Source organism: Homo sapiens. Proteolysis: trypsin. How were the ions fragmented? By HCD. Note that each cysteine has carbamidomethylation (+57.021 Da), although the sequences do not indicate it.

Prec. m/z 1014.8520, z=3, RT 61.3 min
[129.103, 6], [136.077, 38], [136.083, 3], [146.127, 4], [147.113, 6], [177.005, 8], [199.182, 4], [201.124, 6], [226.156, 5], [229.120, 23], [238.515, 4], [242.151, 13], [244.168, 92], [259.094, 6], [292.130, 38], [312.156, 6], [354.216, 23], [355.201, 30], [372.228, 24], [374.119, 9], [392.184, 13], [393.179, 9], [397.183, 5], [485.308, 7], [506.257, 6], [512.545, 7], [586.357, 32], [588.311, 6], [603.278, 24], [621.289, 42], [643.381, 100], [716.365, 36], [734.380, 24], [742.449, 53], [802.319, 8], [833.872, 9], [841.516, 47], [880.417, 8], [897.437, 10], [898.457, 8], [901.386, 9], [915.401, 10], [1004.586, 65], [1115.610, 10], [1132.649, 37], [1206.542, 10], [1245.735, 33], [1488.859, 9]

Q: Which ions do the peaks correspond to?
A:
m/z 147.113: y1
m/z 244.168: y2
m/z 372.228: y3
m/z 485.308: y4
m/z 586.357: y5
m/z 643.381: y6
m/z 742.449: y7
m/z 841.516: y8
m/z 1004.586: y9
m/z 1132.649: y10
m/z 1245.735: y11
m/z 229.120: b2
m/z 392.184: b3
m/z 621.289: b5
m/z 734.380: b6
m/z 897.437: b7
m/z 129.103: y1-H2O
m/z 226.156: y2-H2O
m/z 354.216: y3-H2O
m/z 355.201: y3-NH3
m/z 1115.610: y10-NH3
m/z 603.278: b5-H2O
m/z 716.365: b6-H2O
m/z 880.417: b7-NH3
m/z 201.124: a2
m/z 242.151: internal IQ
m/z 259.094: internal EE
m/z 292.130: internal YQ
m/z 374.119: internal DEE
m/z 393.179: internal YQT
m/z 136.077: Y immonium

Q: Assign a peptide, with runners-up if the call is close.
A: DLYQTLYVDADEEEIIQYVVGTLQPK [99%]

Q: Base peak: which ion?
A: The ion observed at m/z 643.381 is y6. It represents the last 6 residues (GTLQPK), charge 1+.

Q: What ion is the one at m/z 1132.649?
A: That's y10 at m/z 1132.649, in other words the last 10 residues (QYVVGTLQPK), charge 1+.